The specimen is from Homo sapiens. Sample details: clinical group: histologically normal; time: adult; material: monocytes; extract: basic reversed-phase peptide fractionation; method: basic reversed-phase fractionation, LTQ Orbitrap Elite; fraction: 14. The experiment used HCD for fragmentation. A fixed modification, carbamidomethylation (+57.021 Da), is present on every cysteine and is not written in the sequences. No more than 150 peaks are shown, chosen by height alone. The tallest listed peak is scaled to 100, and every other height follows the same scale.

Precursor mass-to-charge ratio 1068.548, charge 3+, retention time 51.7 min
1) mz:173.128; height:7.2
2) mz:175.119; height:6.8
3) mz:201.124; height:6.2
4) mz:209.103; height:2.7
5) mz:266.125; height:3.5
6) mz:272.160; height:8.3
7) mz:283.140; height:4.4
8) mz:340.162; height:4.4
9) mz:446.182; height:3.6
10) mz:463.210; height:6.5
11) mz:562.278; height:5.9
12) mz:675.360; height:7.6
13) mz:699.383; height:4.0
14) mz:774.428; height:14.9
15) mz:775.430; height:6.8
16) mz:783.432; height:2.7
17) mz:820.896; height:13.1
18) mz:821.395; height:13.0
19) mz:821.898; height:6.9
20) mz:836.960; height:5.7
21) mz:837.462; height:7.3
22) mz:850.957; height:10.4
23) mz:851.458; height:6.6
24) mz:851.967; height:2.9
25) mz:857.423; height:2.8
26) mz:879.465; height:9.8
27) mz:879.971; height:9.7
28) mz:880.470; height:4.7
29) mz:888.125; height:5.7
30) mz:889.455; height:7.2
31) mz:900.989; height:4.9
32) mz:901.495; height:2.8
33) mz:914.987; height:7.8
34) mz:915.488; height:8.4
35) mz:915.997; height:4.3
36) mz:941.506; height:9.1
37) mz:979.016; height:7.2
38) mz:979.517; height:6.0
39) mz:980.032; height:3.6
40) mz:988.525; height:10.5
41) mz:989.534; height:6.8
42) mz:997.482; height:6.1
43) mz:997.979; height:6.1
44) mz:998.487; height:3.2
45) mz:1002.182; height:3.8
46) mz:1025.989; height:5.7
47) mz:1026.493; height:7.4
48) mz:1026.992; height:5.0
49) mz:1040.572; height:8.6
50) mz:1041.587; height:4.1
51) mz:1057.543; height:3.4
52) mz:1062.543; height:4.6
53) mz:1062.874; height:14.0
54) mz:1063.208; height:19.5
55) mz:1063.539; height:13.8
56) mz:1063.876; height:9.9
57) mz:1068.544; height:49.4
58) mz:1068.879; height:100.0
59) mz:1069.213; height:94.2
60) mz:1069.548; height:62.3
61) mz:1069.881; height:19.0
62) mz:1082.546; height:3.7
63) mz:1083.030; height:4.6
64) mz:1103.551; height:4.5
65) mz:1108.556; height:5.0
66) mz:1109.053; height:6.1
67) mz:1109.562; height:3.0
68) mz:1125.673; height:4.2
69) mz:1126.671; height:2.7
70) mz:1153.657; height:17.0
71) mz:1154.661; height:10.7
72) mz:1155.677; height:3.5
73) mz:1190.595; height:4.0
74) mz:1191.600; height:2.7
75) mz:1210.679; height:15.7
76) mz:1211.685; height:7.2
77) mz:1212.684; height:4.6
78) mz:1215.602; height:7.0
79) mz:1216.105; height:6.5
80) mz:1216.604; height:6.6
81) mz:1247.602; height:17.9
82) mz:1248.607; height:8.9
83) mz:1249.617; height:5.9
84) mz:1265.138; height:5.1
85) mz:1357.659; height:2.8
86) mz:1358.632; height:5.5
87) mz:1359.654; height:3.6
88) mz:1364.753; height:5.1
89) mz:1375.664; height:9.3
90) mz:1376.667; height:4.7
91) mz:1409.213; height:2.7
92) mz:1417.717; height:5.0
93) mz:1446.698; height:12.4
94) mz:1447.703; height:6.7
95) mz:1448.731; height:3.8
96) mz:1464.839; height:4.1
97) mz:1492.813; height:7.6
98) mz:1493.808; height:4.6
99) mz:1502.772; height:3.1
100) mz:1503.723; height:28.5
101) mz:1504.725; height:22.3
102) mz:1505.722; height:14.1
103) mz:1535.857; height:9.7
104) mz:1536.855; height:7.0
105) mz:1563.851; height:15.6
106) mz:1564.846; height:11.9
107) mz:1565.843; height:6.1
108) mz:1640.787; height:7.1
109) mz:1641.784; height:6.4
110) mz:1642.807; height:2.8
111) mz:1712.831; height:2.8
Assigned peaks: 173.128 (a2); 175.119 (y1); 201.124 (b2); 209.103 (internal AH); 266.125 (internal AHG); 272.160 (b3); 283.140 (internal PGQ); 340.162 (internal GPGQ); 446.182 (y3-NH3); 463.210 (y3); 562.278 (y4); 675.360 (y5); 699.383 (b7); 774.428 (y6); 775.430 (y6 M+1); 820.896 (y15++); 821.395 (y15++ M+1); 821.898 (y15++ M+2); 850.957 (b17++); 851.458 (b17++ M+1); 851.967 (b17++ M+2); 879.465 (b18++); 879.971 (b18++ M+1); 880.470 (b18++ M+2); 889.455 (y7); 914.987 (b19++); 915.488 (b19++ M+1); 915.997 (b19++ M+2); 941.506 (b9); 979.016 (b20++); 979.517 (b20++ M+1); 988.525 (y8); 989.534 (y8 M+1); 997.482 (y19++); 997.979 (y19++ M+1); 998.487 (y19++ M+2); 1025.989 (y20++); 1026.493 (y20++ M+1); 1026.992 (y20++ M+2); 1040.572 (b10); 1062.543 (p-H2O+++); 1062.874 (p-NH3+++); 1063.208 (p-NH3+++ M+1); 1063.539 (p-NH3+++ M+2); 1063.876 (p-NH3+++ M+3); 1068.544 (p+++); 1068.879 (p+++ M+1); 1069.213 (p+++ M+2); 1069.548 (p+++ M+3); 1103.551 (y9); 1108.556 (b23++); 1109.053 (b23++ M+1); 1109.562 (b23++ M+2); 1153.657 (b11); 1154.661 (b11 M+1); 1210.679 (b12); 1211.685 (b12 M+1); 1212.684 (b12 M+2); 1215.602 (b25++); 1216.105 (b25++ M+1); 1216.604 (b25++ M+2); 1247.602 (y11); 1248.607 (y11 M+1); 1249.617 (y11 M+2); 1265.138 (b26++); 1357.659 (y12-H2O); 1358.632 (y12-NH3); 1364.753 (b14); 1375.664 (y12); 1376.667 (y12 M+1); 1446.698 (y13); 1447.703 (y13 M+1); 1492.813 (b15); 1493.808 (b15 M+1); 1503.723 (y14); 1504.725 (y14 M+1); 1505.722 (y14 M+2); 1535.857 (a16); 1536.855 (a16 M+1); 1563.851 (b16); 1564.846 (b16 M+1); 1565.843 (b16 M+2); 1640.787 (y15); 1641.784 (y15 M+1)
Rank 1: SLAVGDRLEVLGPGQAHGAQGSDVDVLVCQR - near certain
PTMs: only the fixed ones | Formula: C134H223N43O46S | Bonds covered: 22 of 30 | Organism: Homo sapiens | Neutral mass: 3202.622 Da | Order taken from the database: S1-L2, V4-R7, L8-E9, P13-G14, G21-S22, C29-Q30